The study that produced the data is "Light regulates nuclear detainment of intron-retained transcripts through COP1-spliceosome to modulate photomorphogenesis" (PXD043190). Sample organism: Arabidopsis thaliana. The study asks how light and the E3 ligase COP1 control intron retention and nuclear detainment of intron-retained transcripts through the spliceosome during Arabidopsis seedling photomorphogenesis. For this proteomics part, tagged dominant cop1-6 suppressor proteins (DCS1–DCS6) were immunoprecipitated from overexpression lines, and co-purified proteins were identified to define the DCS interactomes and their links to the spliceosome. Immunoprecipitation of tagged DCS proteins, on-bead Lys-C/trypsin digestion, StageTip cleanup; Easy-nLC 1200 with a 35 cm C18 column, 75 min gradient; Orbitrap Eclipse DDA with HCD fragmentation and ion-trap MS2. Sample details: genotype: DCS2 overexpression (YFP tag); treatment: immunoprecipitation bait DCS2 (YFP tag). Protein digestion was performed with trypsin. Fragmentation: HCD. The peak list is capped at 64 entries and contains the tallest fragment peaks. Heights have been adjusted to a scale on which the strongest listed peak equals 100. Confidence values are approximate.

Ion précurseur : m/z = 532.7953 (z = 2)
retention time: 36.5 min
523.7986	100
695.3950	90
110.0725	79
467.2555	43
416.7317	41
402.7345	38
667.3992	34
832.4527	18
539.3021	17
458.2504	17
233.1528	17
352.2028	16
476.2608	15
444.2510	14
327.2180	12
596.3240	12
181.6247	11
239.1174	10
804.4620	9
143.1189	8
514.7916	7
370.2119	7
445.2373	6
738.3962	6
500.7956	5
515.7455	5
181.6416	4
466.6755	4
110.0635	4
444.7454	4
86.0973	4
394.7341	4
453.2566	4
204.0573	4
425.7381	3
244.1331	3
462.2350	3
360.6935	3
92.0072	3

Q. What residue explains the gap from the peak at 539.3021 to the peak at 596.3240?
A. The observed gap, 57.0219, agrees with the residue mass of glycine (G), 57.0215.

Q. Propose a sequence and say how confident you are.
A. {"GIRPDGVHTL": 0.99}

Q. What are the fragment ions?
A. Imm-L/I at 86.10 | Imm-H at 110.07 | a2 at 143.12 | y2 at 233.15 | internal-HT at 239.12 | b3 at 327.22 | y3-H2O at 352.20 | y7-H2O 2+ at 360.69 | y3 at 370.21 | b8 2+ at 416.73 | b9-H2O 2+ at 458.25 | b9 2+ at 467.26 | precursor-H2O 2+ at 523.80 | b5 at 539.30 | b6 at 596.32 | a7 at 667.40 | b7 at 695.40 | y7 at 738.40 | a8 at 804.46 | b8 at 832.45

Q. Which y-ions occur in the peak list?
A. y2, y3 and y7.

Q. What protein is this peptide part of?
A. Translation initiation factor IF-2, chloroplastic (At1g17220, Q9SHI1), residues 446 to 455 (other genes whose proteins hold it: 1).